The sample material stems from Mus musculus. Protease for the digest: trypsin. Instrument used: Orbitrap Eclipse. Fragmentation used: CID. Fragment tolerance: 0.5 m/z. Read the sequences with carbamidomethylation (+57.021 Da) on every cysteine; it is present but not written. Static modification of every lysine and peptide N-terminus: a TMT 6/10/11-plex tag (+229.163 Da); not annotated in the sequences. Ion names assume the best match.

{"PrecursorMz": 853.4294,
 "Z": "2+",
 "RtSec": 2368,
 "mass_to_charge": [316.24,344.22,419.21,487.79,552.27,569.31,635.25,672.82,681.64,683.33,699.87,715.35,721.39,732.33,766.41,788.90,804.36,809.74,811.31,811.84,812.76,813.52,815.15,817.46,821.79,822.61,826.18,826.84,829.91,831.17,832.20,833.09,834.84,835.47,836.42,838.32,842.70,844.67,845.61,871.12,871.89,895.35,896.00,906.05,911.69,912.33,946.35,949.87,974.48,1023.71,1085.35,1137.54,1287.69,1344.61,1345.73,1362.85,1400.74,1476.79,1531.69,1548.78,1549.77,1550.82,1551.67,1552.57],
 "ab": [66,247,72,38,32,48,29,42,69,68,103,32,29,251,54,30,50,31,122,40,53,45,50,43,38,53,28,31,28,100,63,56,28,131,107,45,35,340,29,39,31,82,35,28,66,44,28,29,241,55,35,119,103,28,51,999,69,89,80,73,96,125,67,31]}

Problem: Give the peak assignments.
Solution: 419.21: y3; 635.25: y5; 732.33: y6; 895.35: y7; 1137.54: y9; 1362.85: y11; 344.22: b1; 569.31: b3; 683.33: b4; 811.31: b5; 974.48: b6; 1287.69: b9; 1400.74: b10; 1531.69: b11; 715.35: y6-NH3; 1344.61: y11-H2O; 552.27: b3-NH3; 316.24: a1; 844.67: p-H2O 2+

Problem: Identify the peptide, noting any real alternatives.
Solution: {"NPQNQYPSELMR": "99%"}

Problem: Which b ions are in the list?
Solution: b1, b3, b4, b5, b6, b9, b10 and b11.